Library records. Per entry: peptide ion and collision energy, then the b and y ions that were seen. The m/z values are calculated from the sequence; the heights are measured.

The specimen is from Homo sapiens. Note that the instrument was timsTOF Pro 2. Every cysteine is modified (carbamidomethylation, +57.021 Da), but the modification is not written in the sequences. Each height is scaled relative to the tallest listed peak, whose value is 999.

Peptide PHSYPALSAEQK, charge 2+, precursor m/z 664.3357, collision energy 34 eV
mz:235.12 ab:999 (b2)
mz:1093.55 ab:973 (y10)
mz:675.37 ab:700 (y6)
mz:746.40 ab:688 (y7)
mz:1006.52 ab:642 (y9)
mz:404.21 ab:629 (y3)
mz:843.46 ab:597 (y8)
mz:766.39 ab:493 (b7)
mz:562.28 ab:460 (y5)
mz:924.46 ab:415 (b9)
mz:1230.61 ab:227 (y11)
mz:485.21 ab:162 (b4)

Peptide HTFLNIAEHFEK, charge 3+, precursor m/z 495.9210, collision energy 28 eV
mz:550.79 ab:999 (y9++)
mz:689.33 ab:743 (y5)
mz:873.45 ab:733 (y7)
mz:613.31 ab:620 (b5)
mz:670.33 ab:584 (b11++)
mz:560.28 ab:548 (y4)
mz:760.36 ab:533 (y6)
mz:380.68 ab:522 (y6++)
mz:987.49 ab:522 (y8)
mz:499.27 ab:497 (b4)
mz:797.43 ab:487 (b7)
mz:726.39 ab:446 (b6)
mz:386.18 ab:364 (b3)
mz:926.47 ab:343 (b8)

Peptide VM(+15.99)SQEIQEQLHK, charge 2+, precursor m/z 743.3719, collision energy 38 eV
mz:334.14 ab:999 (b3)
mz:1239.63 ab:754 (y10)
mz:654.36 ab:719 (y5)
mz:704.33 ab:579 (b6)
mz:782.42 ab:529 (y6)
mz:895.50 ab:390 (y7)
mz:1024.54 ab:315 (y8)
mz:462.20 ab:290 (b4)

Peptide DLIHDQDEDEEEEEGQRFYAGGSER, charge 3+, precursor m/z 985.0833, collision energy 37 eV
mz:479.26 ab:999 (b4)
mz:1306.52 ab:859 (y22++)
mz:837.37 ab:573 (b7)
mz:1237.99 ab:566 (y21++)
mz:1225.01 ab:505 (b20++)

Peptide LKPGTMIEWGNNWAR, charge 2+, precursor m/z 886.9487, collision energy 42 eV
mz:242.19 ab:999 (b2)
mz:870.48 ab:889 (b8)
mz:660.32 ab:847 (y5)
mz:1032.46 ab:847 (y8)
mz:903.42 ab:755 (y7)
mz:1145.55 ab:719 (y9)
mz:1377.64 ab:664 (y11)
mz:717.34 ab:597 (y6)
mz:432.24 ab:536 (y3)
mz:1434.66 ab:493 (y12)
mz:1276.59 ab:353 (y10)
mz:1531.71 ab:335 (y13)
mz:1056.55 ab:171 (b9)

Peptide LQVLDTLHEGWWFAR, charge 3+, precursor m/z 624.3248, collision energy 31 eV
mz:815.41 ab:999 (y13++)
mz:341.22 ab:653 (b3)
mz:709.34 ab:638 (y11++)
mz:879.44 ab:604 (y14++)
mz:822.40 ab:501 (y6)
mz:544.76 ab:422 (y8++)
mz:951.45 ab:406 (y7)
mz:765.88 ab:369 (y12++)
mz:1088.51 ab:338 (y8)
mz:651.82 ab:330 (y10++)
mz:579.30 ab:296 (y4)
mz:1417.66 ab:235 (y11)

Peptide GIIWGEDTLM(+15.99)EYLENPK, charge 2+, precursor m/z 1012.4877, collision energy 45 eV
mz:1368.64 ab:999 (y11)
mz:284.20 ab:826 (b3)
mz:470.28 ab:778 (b4)
mz:1537.72 ab:740 (b13)
mz:892.44 ab:735 (y7)
mz:244.17 ab:697 (y2)
mz:527.30 ab:621 (b5)
mz:656.34 ab:567 (b6)
mz:1253.61 ab:535 (y10)
mz:1424.64 ab:502 (b12)
mz:872.41 ab:491 (b8)
mz:763.40 ab:437 (y6)
mz:1152.56 ab:437 (y9)
mz:1039.48 ab:427 (y8)
mz:1554.70 ab:427 (y13)
mz:600.34 ab:378 (y5)
mz:487.25 ab:373 (y4)
mz:985.50 ab:308 (b9)

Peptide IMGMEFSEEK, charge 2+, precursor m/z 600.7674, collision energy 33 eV
mz:956.40 ab:999 (y8)
mz:768.34 ab:501 (y6)
mz:899.38 ab:456 (y7)
mz:639.30 ab:293 (y5)
mz:1087.44 ab:226 (y9)

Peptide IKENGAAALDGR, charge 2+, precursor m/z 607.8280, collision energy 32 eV
mz:973.47 ab:999 (y10)
mz:730.38 ab:666 (y8)
mz:983.52 ab:613 (b10)
mz:613.33 ab:512 (b6)
mz:371.23 ab:454 (b3)
mz:531.29 ab:454 (y5)
mz:673.36 ab:449 (y7)
mz:844.43 ab:381 (y9)
mz:602.33 ab:367 (y6)

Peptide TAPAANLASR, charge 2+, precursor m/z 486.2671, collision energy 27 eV
mz:799.44 ab:999 (y8)
mz:702.39 ab:976 (y7)
mz:631.35 ab:972 (y6)
mz:526.26 ab:921 (b6)
mz:333.19 ab:452 (y3)
mz:560.32 ab:356 (y5)
mz:446.27 ab:292 (y4)